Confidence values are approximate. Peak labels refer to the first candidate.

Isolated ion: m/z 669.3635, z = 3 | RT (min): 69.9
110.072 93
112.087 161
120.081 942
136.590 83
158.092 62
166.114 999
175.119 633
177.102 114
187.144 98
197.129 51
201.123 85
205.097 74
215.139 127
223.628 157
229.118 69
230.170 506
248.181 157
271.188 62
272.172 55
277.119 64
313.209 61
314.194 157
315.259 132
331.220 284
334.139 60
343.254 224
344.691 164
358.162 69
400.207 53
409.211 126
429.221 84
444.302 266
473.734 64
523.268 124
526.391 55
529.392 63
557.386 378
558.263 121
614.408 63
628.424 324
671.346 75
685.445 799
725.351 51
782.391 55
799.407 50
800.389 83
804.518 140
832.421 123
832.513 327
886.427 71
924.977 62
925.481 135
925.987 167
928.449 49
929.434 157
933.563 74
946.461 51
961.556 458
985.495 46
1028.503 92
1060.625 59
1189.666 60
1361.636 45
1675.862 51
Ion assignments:
166.114	y2^2+
120.081	imm. F
685.445	b5
175.119	y1
230.170	whole tag
961.556	b7
557.386	b3
832.513	b6
628.424	b4
331.220	y2
444.302	b2
343.254	b1
344.691	y5^2+
112.087	imm. R-NH3
223.628	y3^2+
314.194	y2-NH3
929.434	y7-NH3
804.518	a6
315.259	a1
215.139	internal-TL
409.211	y6^2+
523.268	y8^2+
832.421	y14^2+
558.263	y4-NH3
177.102	internal-GF-CO
187.144	internal-TL-CO
1028.503	y8-NH3
201.123	internal-EV-CO
429.221	y3-NH3
800.389	y6-NH3
671.346	y5-NH3
933.563	a7
205.097	internal-GF
229.118	internal-EV
358.162	internal-EVE
277.119	internal-FE
473.734	y7^2+
529.392	a3
158.092	y1-NH3
313.209	y2-H2O
1189.666	b9
334.139	internal-GFE
1060.625	b8
400.207	y6-H2O^2+
725.351	y12^2+
1675.862	b13
946.461	y7
197.129	internal-TL-H2O
799.407	y6-H2O
928.449	y7-H2O
1361.636	y11-NH3
Call: (+229.16)-LTLAGFEVEEIEDRR - high
Matched intensity: 90%
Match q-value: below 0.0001
Precursor neutral mass: 2005.069 Da
Order not fixed by the main ion series: I11-E12

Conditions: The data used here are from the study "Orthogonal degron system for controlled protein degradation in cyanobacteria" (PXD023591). This one is from Synechococcus elongatus PCC 7942 = FACHB-805. The study installs and optimizes an orthogonal degron system for inducible, controlled protein degradation in the cyanobacterium Synechococcus elongatus PCC 7942. Proteome-wide effects were assessed by TMT-labelled quantitative proteomics comparing uninduced cultures with cultures induced for 2 h and 4 h, three replicates each, all multiplexed in one run. The peptides come from proteins digested with trypsin.